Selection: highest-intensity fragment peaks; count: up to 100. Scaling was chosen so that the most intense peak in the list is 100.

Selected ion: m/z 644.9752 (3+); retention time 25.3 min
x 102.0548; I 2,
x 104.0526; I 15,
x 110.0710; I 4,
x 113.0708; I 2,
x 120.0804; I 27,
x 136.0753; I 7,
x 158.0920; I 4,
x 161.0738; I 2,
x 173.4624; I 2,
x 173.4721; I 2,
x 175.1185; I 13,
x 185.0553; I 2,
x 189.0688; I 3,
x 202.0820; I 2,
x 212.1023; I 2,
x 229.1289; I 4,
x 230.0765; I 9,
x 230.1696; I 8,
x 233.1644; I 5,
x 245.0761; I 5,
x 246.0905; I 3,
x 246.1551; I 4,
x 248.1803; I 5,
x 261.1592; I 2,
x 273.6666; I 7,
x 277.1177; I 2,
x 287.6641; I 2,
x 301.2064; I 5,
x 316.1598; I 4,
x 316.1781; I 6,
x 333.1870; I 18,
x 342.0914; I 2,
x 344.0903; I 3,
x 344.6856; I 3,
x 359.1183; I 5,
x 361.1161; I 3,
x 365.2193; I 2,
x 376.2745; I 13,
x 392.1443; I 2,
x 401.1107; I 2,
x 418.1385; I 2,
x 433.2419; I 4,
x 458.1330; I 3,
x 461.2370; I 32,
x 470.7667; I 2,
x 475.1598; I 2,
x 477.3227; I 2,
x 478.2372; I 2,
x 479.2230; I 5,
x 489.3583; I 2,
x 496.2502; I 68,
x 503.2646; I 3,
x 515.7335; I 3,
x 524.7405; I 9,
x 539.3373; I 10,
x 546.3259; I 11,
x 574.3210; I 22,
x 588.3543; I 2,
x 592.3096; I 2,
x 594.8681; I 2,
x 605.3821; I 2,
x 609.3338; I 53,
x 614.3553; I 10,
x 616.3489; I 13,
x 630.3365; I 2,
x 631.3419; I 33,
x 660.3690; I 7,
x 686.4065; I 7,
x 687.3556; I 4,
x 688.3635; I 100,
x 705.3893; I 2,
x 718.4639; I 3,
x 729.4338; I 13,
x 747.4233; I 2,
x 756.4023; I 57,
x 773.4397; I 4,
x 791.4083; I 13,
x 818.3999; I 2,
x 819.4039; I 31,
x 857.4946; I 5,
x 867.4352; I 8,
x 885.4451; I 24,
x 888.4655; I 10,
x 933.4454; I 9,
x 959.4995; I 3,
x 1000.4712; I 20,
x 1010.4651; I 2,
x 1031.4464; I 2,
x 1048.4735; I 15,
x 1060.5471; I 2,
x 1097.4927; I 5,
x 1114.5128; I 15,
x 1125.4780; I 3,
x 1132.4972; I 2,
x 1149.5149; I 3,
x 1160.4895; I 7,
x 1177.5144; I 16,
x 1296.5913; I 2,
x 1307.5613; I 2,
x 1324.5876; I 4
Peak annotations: y1 +R at 175.12 | y2 +A at 246.16 | y3 +S at 333.19 | y4 +Y at 496.25 | y5 +I at 609.33 | y6 +F at 756.40 | y7 +E at 885.45 | y8 +D at 1000.47 | y9 +N at 1114.51 | b1 +(+229.16)-A at 301.21 | b2 +C(+57.02) at 461.24 | b3 +I at 574.32 | b4 +G at 631.34 | b5 +G at 688.36 | b6 +M at 819.40 | b7 +N at 933.45 | b8 +D at 1048.47 | b9 +E at 1177.51 | b10 +F at 1324.59 | y1-17 at 158.09 | y2-17 at 229.13 | y3-17 at 316.16 | y4-18 at 478.24 | y4-17 at 479.22 | y5-17 at 592.31 | y7-18 at 867.44 | y9-17 at 1097.49 | b8-17 at 1031.45 | b9-17 at 1160.49 | b10-17 at 1307.56 | a2 at 433.24 | a3 at 546.33 | a5 at 660.37 | a6 at 791.41 | a9 at 1149.51 | a10 at 1296.59 | GM-28 internal at 161.07 | GM internal at 189.07 | ND-28 internal at 202.08 | ND internal at 230.08 | FI-28 internal at 233.16 | DE internal at 245.08 | MN internal at 246.09 | FI internal at 261.16 | EF internal at 277.12 | NDE internal at 359.12 | MND internal at 361.12 | DEF internal at 392.14 | GMND internal at 418.14 | Imm-E at 102.05 | Imm-M at 104.05 | Imm-F at 120.08 | Imm-Y at 136.08 | tag ion at 230.17
Ranking: {"(+229.16)-AC(+57.02)IGGMNDEFIYSAR": "secure, 99%"}
Theoretical neutral mass: 1931.9073 Da
Precursor mass error: -1.8 ppm
Share of listed intensity explained: 80%
Backbone bonds with an ion: 14 of 14
Protein match: aspartyl aminopeptidase (CTHT_0070450, G0SHL4)
Species: Chaetomium thermophilum
Neutral mass: 1931.904 Da
Residues the ladder does not order: none

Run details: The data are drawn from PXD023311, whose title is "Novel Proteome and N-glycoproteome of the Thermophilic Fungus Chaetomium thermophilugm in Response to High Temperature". Taxon: Thermochaetoides thermophila. Recorded for this sample: strain: CGMCC 3.17990; material: mycelium; medium: CCM medium; time: 3 days growth; temperature: 30, 50 and 55 °C mixed in one TMT set; fraction: 1. Digestion enzyme: trypsin. The measurements used Q Exactive Plus as the mass spectrometer and HCD for fragmentation.